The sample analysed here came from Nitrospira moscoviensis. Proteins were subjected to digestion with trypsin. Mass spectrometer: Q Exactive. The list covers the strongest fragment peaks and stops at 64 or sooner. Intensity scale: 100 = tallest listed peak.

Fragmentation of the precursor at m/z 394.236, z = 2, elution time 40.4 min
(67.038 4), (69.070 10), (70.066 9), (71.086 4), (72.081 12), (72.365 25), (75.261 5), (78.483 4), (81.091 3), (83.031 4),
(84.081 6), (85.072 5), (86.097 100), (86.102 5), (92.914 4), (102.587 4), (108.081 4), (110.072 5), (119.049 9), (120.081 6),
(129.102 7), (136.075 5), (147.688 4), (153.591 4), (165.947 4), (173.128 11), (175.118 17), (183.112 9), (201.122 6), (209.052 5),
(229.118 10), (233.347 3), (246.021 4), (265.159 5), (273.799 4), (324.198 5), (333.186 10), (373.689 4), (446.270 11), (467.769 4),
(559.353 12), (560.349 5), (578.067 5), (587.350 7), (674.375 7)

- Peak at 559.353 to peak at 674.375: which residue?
  The spacing comes out at 115.022. That corresponds to aspartate (D), residue mass 115.027.

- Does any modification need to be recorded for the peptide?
  No modification to report.

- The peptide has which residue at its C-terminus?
  Arginine, written R.

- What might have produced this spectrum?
  * IDLLTGR | 99%

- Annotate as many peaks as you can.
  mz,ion
86.097,imm(L/I)
175.118,y1
201.122,a2
229.118,b2
333.186,y3
446.270,y4
559.353,y5
674.375,y6

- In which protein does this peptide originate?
  Ferredoxin--NAD(+) reductase (NITMOv2_1384, A0A0K2GA10), residues 199 to 205.

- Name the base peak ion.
  The signal at m/z 86.097 corresponds to imm(L/I), namely the immonium ion of leucine or isoleucine.

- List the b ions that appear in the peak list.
  b2.